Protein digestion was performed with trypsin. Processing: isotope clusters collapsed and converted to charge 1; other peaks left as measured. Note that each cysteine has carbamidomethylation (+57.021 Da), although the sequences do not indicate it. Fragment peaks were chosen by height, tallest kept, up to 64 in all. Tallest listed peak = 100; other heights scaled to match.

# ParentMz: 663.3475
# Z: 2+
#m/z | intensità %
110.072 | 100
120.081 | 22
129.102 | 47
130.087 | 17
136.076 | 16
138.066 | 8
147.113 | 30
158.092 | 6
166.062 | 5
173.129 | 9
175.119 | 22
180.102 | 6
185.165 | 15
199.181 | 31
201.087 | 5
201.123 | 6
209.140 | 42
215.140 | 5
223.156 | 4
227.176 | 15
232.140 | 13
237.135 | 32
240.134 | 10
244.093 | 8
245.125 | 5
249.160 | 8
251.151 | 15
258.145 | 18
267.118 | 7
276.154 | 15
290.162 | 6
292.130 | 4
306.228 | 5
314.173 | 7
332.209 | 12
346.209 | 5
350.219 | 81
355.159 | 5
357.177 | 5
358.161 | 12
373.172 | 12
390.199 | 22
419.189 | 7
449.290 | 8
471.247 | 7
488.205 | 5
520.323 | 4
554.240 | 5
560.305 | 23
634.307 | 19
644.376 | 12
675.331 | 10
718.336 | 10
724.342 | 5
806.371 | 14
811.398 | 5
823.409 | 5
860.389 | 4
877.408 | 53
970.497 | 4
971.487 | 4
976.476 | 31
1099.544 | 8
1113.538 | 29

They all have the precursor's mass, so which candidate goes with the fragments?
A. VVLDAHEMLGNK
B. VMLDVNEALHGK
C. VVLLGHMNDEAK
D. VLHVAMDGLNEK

Selected: D, VLHVAMDGLNEK.

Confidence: high
Ions assigned: 110.072 H immonium, 129.102 y1-H2O, 130.087 y1-NH3, 147.113 y1, 185.165 a2, 209.140 int(HV-CO), 223.156 int(LH-CO), 237.135 int(HV), 244.093 int(NE), 251.151 int(LH), 258.145 y2-H2O, 276.154 y2, 332.209 b3-H2O, 350.219 b3, 357.177 int(LNE), 373.172 y3-NH3, 390.199 y3, 449.290 b4, 520.323 b5, 560.305 y5, 675.331 y6, 806.371 y7, 823.409 b8, 860.389 y8-NH3, 877.408 y8, 976.476 y9, 1113.538 y10